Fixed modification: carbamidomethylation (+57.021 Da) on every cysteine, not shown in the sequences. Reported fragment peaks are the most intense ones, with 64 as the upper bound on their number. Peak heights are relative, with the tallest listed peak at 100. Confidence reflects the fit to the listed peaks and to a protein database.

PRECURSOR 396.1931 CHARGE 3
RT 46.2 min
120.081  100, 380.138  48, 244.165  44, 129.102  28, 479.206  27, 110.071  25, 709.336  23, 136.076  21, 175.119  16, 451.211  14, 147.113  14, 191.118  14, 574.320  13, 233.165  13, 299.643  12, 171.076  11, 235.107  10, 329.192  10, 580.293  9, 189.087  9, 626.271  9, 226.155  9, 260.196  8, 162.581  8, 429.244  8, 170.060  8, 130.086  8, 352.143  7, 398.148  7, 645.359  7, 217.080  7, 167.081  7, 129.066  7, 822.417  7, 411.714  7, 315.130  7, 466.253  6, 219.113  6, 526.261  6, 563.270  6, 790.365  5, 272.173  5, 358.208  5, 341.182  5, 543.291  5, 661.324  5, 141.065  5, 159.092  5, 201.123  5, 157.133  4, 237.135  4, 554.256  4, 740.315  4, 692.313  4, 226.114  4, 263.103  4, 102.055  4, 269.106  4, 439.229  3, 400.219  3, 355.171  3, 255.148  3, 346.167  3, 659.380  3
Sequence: EMHVFNANPK
Chance of being right: 99%
PTMs: none
Chemical formula: C52H79N15O15S
Intensity explained: 52%
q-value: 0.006
Neutral mass: 1185.557 Da
Order taken from the database: E1-H3, V4-F5
Annotated peaks: a1 (102.055), imm(H) (110.071), imm(F) (120.081), y1-H2O (129.102), y1-NH3 (130.086), y1 (147.113), y2-H2O (226.155), int. HV (237.135), y2 (244.165), int. MH (269.106), y3-NH3 (341.182), y3 (358.208), b3-H2O (380.138), b3 (398.148), y4 (429.244), b4-H2O (479.206), y5-NH3 (526.261), y5 (543.291), b5-H2O (626.271), b6-H2O (740.315)

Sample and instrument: Species of origin: Dreissena rostriformis bugensis. Conditions of this sample: material: digestive gland. Digestion of the proteins employed trypsin. Acquisition was done on Q Exactive HF-X.